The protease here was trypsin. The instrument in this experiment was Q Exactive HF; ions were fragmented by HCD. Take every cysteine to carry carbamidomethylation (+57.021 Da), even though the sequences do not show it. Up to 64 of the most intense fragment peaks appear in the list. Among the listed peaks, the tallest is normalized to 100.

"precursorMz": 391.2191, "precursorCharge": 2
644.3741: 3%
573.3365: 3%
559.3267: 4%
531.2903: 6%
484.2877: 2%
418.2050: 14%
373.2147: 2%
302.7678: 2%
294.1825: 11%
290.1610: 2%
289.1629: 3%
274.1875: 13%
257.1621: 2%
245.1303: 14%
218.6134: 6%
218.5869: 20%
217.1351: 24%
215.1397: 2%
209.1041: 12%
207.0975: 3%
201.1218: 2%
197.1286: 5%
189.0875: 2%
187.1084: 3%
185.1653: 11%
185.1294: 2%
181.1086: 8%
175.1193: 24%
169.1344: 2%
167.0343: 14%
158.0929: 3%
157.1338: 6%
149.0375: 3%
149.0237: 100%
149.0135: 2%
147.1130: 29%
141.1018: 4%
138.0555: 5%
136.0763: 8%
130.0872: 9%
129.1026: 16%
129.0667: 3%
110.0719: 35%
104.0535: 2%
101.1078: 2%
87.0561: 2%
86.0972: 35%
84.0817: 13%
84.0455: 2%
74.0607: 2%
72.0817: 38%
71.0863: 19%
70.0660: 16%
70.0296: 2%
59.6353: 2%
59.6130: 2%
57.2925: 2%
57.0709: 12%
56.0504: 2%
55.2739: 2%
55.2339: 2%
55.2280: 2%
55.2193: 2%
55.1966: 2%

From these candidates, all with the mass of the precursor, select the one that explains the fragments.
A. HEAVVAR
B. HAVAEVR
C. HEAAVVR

Candidate B.

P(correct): 0.95
Ions assigned:
m/z 175.1193: y(1) +R
m/z 274.1875: y(2) +V
m/z 573.3365: y(5) +VAE
m/z 644.3741: y(6) +A
m/z 209.1041: b(2) +HA
m/z 158.0929: y(1)-NH3
m/z 257.1621: y(2)-NH3
m/z 290.1610: b(3)-H2O
m/z 181.1086: a(2)
m/z 72.0817: immonium V
m/z 84.0455: immonium E-H2O
m/z 110.0719: immonium H